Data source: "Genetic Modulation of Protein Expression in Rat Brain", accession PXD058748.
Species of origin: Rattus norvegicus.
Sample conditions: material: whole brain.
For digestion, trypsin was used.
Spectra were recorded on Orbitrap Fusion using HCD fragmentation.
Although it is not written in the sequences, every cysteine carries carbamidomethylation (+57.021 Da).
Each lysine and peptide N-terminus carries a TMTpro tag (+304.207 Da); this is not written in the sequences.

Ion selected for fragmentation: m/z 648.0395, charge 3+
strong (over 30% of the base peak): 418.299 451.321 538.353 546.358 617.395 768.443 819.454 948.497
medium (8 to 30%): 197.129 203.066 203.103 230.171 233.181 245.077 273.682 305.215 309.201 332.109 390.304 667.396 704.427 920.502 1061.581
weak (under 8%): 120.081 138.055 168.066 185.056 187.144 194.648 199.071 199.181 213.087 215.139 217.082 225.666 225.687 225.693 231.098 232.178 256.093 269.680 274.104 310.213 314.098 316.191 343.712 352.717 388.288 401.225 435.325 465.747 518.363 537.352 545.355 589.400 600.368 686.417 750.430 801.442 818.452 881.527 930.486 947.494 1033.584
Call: LQASDELLTESK (prob. 99%)
PTMs: only the fixed ones
Chemical formula: C72[13C]14H146N16[15N]4O29
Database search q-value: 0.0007
Neutral mass: 1941.097 Da
Identified fragments: 185.056 internal SD-H2O, 187.144 internal LT-CO, 197.129 internal LT-H2O, 199.071 internal ES-H2O, 203.066 internal SD, 203.103 internal TE-CO, 213.087 internal TE-H2O, 215.139 internal LT, 217.082 internal ES, 231.098 internal TE, 245.077 internal DE, 256.093 internal ASD-H2O, 269.680 y(2)^2, 274.104 internal ASD, 305.215 tag ion, 314.098 internal SDE-H2O, 332.109 internal SDE, 390.304 a(1), 418.299 b(1), 451.321 y(1), 518.363 a(2), 538.353 y(2), 546.358 b(2), 589.400 a(3), 600.368 b(3)-NH3, 617.395 b(3), 667.396 y(3), 686.417 b(4)-H2O, 704.427 b(4), 750.430 y(4)-H2O, 768.443 y(4), 801.442 b(5)-H2O, 819.454 b(5), 881.527 y(5), 920.502 a(6), 930.486 b(6)-H2O, 948.497 b(6), 1033.584 a(7), 1061.581 b(7)